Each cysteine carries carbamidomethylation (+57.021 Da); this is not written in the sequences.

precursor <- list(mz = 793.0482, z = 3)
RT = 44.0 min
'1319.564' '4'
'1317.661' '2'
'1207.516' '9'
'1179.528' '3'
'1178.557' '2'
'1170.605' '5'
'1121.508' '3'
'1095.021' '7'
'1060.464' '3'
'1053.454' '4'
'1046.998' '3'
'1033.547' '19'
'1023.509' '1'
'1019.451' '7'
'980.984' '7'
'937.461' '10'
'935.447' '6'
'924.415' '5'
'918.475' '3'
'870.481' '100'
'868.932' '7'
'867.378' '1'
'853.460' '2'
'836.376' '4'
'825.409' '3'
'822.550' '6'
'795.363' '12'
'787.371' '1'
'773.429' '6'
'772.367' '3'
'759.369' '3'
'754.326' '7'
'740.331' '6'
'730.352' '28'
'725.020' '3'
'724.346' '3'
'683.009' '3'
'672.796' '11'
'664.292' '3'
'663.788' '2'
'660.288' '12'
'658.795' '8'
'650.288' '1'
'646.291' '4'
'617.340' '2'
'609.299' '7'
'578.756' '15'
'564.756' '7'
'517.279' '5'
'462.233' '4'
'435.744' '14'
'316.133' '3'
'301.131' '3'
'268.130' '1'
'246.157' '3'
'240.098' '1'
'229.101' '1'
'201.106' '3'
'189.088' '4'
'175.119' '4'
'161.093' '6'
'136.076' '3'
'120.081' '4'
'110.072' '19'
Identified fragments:
870.481  y(8)
730.352  y(19)+++
1033.547  y(9)
110.072  immonium H
435.744  y(8)++
672.796  b(12)++
937.461  y(16)++
1207.516  b(11)
754.326  b(13)++
868.932  y(15)++
980.984  y(17)++
1095.021  y(19)++
773.429  y(7)
161.093  a(2)
517.279  y(9)++
1170.605  y(10)
120.081  immonium F
189.088  b(2)
175.119  y(1)
136.076  immonium Y
825.409  y(14)++
316.133  internal SPM
1179.528  a(11)
301.131  internal HY
1060.464  b(10)
201.106  internal PM-CO
617.340  y(5)
853.460  y(8)-NH3
663.788  b(12)-H2O++
268.130  b(3)-H2O
229.101  internal PM
787.371  p-NH3+++
Candidates:
1. TSPMSHSFANFHYPGVQNLSR [0.99]
Calculated mass: 2376.1069 Da; Error: +6.7 ppm; Cleavages seen: 12 of 20; From protein: WD repeat-containing protein 47 (WDR47, O94967); Observed mass: 2376.123 Da; Residues whose order the peaks leave open: T1-S2, P3-M4, F8-N10, G15-V16, Q17-S20

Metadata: Source species: Homo sapiens. The digest was prepared with trypsin. Note that fragmentation was by HCD.